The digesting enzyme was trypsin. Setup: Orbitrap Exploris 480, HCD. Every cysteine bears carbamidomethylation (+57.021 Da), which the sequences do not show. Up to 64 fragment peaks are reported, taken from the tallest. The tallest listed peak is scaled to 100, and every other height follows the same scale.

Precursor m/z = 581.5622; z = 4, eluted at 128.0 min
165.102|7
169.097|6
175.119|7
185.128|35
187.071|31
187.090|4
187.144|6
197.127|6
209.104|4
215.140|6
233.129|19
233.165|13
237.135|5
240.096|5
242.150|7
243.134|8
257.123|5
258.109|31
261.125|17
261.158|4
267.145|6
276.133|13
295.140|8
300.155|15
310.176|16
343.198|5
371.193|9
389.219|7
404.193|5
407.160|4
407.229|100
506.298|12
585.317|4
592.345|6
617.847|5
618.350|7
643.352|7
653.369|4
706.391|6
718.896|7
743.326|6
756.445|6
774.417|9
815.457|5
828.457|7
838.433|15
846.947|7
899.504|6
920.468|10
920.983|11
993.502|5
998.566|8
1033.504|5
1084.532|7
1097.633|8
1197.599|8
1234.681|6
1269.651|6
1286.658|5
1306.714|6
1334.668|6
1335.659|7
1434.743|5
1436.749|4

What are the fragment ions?
310.176 y2+ +YK | 407.229 y3+ +P | 506.298 y4+ +V | 643.352 y5+ +H | 756.445 y6+ +L | 998.566 y8+ +EL | 1097.633 y9+ +V | 1234.681 y10+ +H | 617.847 y10++ | 653.369 y11++ +A | 1436.749 y12+ +M | 718.896 y12++ | 846.947 y14++ +QQ | 920.468 y15++ +F | 185.128 b2+ +IA | 242.150 b3+ +G | 371.193 b4+ +E | 389.219 y3-H2O+ | 774.417 y13-NH3++ | 838.433 y14-NH3++ | 343.198 a4+ | 187.071 internal GE | 197.127 internal VP | 209.104 internal AH | 215.140 internal EL-CO | 233.129 internal PY-CO | 233.165 internal LF-CO | 237.135 internal HV | 240.096 internal AGE-H2O | 243.134 internal EL | 257.123 internal QQ | 258.109 internal AGE | 261.125 internal PY | 261.158 internal LF | 276.133 internal FQ | 300.155 internal GEL | 404.193 internal FQQ | 618.350 y10++ 13C

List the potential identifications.
IAGELFQQMAHVELLHVPYK (99%)